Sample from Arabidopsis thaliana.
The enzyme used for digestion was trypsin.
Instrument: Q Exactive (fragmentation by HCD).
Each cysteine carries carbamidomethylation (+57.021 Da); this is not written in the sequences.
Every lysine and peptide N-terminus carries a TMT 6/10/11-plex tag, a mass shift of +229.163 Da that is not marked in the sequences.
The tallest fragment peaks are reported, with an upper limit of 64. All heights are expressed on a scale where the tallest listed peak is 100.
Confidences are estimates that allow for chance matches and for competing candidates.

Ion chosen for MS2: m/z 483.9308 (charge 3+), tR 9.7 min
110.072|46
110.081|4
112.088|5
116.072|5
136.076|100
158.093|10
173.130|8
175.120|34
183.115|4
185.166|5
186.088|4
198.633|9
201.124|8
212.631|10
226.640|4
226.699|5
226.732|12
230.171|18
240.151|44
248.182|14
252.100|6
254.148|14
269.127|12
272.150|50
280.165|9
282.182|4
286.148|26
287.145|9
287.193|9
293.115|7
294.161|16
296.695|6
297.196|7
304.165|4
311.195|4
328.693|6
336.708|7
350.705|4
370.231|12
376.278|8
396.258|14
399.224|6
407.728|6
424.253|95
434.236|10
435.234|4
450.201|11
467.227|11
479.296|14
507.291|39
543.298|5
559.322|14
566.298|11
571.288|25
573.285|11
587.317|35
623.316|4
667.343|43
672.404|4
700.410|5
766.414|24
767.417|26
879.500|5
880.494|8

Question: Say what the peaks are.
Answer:
- imm. H, 110.072
- imm. R-NH3, 112.088
- imm. Y, 136.076
- y1-NH3+, 158.093
- y1+, 175.120
- cleaved tag, 230.171
- b3++, 286.148
- y2+, 304.165
- b2-CH4SO+, 370.231
- b2+, 434.236
- b2+ isotope, 435.234
- y3-NH3+, 450.201
- y3+, 467.227
- b3-CH4SO+, 507.291
- a3+, 543.298
- y4+, 566.298
- b3+, 571.288
- y5+, 667.343
- y6+, 766.414
- y7+, 879.500

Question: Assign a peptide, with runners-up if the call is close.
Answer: M[+15.9949]GHLVTVYER, high

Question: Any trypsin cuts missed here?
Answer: There are none.